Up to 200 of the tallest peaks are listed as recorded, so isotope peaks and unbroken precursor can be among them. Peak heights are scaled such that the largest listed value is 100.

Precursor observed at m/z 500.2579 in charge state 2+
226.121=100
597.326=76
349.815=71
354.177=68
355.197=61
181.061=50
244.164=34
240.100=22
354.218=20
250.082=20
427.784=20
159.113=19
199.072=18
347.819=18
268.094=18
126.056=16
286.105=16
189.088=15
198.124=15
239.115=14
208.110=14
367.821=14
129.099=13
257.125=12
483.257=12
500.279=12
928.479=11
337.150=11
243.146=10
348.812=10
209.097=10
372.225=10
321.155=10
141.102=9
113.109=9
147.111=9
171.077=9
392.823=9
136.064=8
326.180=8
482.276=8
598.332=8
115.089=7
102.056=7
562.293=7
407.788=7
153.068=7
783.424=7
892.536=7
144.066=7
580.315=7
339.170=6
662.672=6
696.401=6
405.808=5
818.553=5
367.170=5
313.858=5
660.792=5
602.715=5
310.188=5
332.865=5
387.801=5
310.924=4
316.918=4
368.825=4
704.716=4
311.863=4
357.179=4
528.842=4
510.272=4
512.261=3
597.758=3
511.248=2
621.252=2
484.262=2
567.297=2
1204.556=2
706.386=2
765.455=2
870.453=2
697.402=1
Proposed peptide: ESSVPQQPK
Reliability: very strong, 99%
Precursor error: -2.0 ppm; Share of listed intensity explained: 26%; Cleavages seen: 7 of 8; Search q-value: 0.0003; Protein match: 2-oxoglutarate dehydrogenase E1/E2 component (odhA, Q8NRC3); Taxon: Corynebacterium glutamicum; Neutral mass: 998.501 Da
Peak labels:
ion	m/z
a1+	102.056
y1+	147.111
a2+	189.088
b2-H2O+	199.072
y2+	244.164
b3-H2O+	286.105
y3-NH3+	355.197
y3+	372.225
y4-NH3+	483.257
y4-NH3+ M+1	484.262
y5-NH3+	580.315
y5+	597.326
y5+ M+1	598.332
y6+	696.401
y6+ M+1	697.402
y7+	783.424
y8+	870.453

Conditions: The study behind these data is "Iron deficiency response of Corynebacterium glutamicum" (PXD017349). The sample comes from Corynebacterium glutamicum ATCC 13032. Sample details: strain: ATCC 13032; genotype: wild type; material: cells; medium: glucose minimal medium; time: late exponential phase; treatment: regular iron; dose: 36 µM iron. The proteins had been digested by trypsin. The measurements were made on TripleTOF 6600.